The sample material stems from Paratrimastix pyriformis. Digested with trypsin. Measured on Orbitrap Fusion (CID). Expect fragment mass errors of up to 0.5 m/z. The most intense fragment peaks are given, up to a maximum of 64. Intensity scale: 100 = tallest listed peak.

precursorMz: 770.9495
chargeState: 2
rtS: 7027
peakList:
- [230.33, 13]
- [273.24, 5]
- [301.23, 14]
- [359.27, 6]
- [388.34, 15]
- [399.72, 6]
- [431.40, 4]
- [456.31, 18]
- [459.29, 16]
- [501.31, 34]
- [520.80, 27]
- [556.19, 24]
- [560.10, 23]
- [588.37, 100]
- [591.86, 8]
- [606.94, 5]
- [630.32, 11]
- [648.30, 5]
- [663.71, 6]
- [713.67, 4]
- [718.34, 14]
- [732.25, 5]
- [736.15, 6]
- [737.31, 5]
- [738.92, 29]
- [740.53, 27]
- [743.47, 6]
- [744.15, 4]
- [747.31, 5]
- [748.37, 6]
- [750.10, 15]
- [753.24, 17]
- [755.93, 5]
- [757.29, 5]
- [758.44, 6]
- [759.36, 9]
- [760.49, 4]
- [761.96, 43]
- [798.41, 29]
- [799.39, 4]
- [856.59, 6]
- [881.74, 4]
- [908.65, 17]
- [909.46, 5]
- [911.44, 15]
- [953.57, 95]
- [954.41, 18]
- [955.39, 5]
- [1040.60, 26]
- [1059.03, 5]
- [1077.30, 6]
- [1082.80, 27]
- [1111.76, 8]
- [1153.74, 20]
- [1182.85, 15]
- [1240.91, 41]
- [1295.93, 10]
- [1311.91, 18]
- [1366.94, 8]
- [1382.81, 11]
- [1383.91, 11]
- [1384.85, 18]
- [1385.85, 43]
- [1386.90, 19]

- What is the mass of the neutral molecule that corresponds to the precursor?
  From (m/z − 1.00728) × 2 we get 1539.884 Da.

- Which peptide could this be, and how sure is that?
  (tmt)-ASAEPLLEAALAR
Conf.: 0.99

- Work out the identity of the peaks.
  y3: 359.27
y5: 501.31
y6: 630.32
y7: 743.47
y8: 856.59
y9: 953.57
y10: 1082.80
y11: 1153.74
y12: 1240.91
b1: 301.23
b2: 388.34
b3: 459.29
b4: 588.37
b6: 798.41
b7: 911.44
b8: 1040.60
b9: 1111.76
b11: 1295.93
b12: 1366.94
a1: 273.24
a3: 431.40
precursor-H2O²⁺: 761.96
b6 13C: 799.39
y9 13C: 954.41

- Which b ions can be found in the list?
  b1, b2, b3, b4, b6, b7, b8, b9, b11 and b12.